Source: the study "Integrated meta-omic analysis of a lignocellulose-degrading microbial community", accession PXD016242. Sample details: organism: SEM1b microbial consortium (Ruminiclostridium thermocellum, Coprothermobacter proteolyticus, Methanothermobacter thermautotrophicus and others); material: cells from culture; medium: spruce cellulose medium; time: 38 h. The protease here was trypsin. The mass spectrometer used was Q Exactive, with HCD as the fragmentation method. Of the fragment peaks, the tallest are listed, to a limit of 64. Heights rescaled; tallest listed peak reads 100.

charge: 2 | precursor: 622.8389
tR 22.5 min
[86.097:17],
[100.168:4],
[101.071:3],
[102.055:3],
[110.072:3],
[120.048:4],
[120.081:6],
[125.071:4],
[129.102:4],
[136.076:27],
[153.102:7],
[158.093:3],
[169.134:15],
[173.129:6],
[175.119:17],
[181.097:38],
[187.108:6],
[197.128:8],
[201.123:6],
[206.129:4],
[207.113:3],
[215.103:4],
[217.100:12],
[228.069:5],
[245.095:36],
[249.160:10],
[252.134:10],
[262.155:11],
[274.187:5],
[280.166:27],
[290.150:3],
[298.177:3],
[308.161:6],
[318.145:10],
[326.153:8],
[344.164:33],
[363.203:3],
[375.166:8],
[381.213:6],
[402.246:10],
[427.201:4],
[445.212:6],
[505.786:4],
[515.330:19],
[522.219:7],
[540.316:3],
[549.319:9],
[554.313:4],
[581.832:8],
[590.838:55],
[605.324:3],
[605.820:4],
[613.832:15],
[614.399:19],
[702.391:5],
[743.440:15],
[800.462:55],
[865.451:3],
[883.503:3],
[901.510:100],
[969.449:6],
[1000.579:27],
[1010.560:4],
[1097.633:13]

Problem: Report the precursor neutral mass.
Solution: By the relation M = (m/z − 1.00728) × 2, M is 1243.663 Da.

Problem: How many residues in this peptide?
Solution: 11 residues in total.

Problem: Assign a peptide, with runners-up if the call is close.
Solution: M(+15.99)PVTGEVLQVR
Confidence: high

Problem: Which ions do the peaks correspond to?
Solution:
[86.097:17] imm(L/I),
[100.168:4] unassigned,
[101.071:3] imm(Q),
[102.055:3] imm(E),
[110.072:3] unassigned,
[120.048:4] a1,
[120.081:6] unassigned,
[125.071:4] unassigned,
[129.102:4] unassigned,
[136.076:27] unassigned,
[153.102:7] unassigned,
[158.093:3] y1-17,
[169.134:15] int(PV-28),
[173.129:6] int(VT-28),
[175.119:17] y1,
[181.097:38] b2-64,
[187.108:6] unassigned,
[197.128:8] int(PV),
[201.123:6] int(VT),
[206.129:4] unassigned,
[207.113:3] unassigned,
[215.103:4] unassigned,
[217.100:12] a2,
[228.069:5] unassigned,
[245.095:36] b2,
[249.160:10] unassigned,
[252.134:10] unassigned,
[262.155:11] unassigned,
[274.187:5] y2,
[280.166:27] b3-64,
[290.150:3] unassigned,
[298.177:3] int(PVT),
[308.161:6] unassigned,
[318.145:10] unassigned,
[326.153:8] b3-18,
[344.164:33] b3,
[363.203:3] unassigned,
[375.166:8] unassigned,
[381.213:6] b4-64,
[402.246:10] y3,
[427.201:4] b4-18,
[445.212:6] b4,
[505.786:4] unassigned,
[515.330:19] y4,
[522.219:7] unassigned,
[540.316:3] y10-18(2+),
[549.319:9] y10(2+),
[554.313:4] unassigned,
[581.832:8] unassigned,
[590.838:55] precursor-64(2+),
[605.324:3] unassigned,
[605.820:4] unassigned,
[613.832:15] precursor-18(2+),
[614.399:19] y5,
[702.391:5] unassigned,
[743.440:15] y6,
[800.462:55] y7,
[865.451:3] unassigned,
[883.503:3] y8-18,
[901.510:100] y8,
[969.449:6] unassigned,
[1000.579:27] y9,
[1010.560:4] unassigned,
[1097.633:13] y10

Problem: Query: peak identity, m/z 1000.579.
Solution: m/z 1000.579 is y9: the last 9 residues (VTGEVLQVR), charge 1+.

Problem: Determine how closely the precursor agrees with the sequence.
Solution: The theoretical m/z is 622.8370, which gives an error of +3.0 ppm.

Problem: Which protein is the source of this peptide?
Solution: L-threonine 3-dehydrogenase Tdh (tdh, L7VMY8, Thermoclostridium stercorarium), residues 326 to 336; the same sequence is also encoded elsewhere (other genes: 1).